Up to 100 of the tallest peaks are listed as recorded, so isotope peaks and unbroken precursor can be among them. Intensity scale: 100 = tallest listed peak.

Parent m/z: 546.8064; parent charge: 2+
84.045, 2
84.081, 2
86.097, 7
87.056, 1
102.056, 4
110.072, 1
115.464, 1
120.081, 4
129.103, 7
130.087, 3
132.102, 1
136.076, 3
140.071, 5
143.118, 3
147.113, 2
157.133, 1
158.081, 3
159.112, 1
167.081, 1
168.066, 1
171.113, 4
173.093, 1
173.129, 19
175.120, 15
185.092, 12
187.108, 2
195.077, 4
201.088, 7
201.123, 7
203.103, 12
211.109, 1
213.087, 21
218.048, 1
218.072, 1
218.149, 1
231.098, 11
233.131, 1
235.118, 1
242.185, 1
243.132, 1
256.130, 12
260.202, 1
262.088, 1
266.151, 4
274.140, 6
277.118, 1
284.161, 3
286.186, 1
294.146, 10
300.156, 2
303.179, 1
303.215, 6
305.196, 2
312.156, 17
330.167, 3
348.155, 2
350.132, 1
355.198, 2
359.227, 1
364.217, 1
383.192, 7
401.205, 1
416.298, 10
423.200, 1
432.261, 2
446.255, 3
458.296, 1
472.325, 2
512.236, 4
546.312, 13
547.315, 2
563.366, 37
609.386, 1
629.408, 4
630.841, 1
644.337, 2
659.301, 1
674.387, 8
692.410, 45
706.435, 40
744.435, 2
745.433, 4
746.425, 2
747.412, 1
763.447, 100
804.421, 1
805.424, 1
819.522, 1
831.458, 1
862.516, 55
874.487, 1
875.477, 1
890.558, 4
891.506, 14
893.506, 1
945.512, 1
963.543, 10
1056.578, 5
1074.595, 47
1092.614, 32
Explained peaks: 84.045 [immonium E-H2O], 84.081 [immonium K-NH3], 86.097 [immonium L/I], 102.056 [a1], 120.081 [immonium F], 143.118 [internal VA-CO], 171.113 [internal VA], 173.093 [internal AE-CO], 173.129 [internal TV-CO], 175.120 [y1], 201.088 [internal AE], 201.123 [internal TV], 203.103 [a2], 213.087 [b2-H2O], 231.098 [b2], 242.185 [internal IK], 277.118 [internal EF], 286.186 [y2-NH3], 300.156 [internal VAE], 303.215 [y2], 312.156 [b3-H2O], 330.167 [b3], 348.155 [internal AEF], 383.192 [b4-H2O], 401.205 [b4], 416.298 [y3], 512.236 [b5-H2O], 563.366 [y4], 659.301 [b6-H2O], 692.410 [y5], 745.433 [y6-H2O], 746.425 [y6-NH3], 763.447 [y6], 862.516 [y7], 1092.614 [prec]
Hits:
1. ETVAEFIKR (very strong)
Molecular formula: C49H81N13O15; Monoisotopic mass: 1091.5975 Da; Error: +0.7 ppm; Intensity explained: 63%; Bond coverage: 7 of 8; Protein: Centromere protein N (CENPN, Q96H22); Protein positions: 3-11; Organism: Homo sapiens; Stretches of unproven order: E1-T2

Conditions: organism=Homo sapiens. No digest: the peptides were measured without adding a protease. Instrument of acquisition: orbitrap.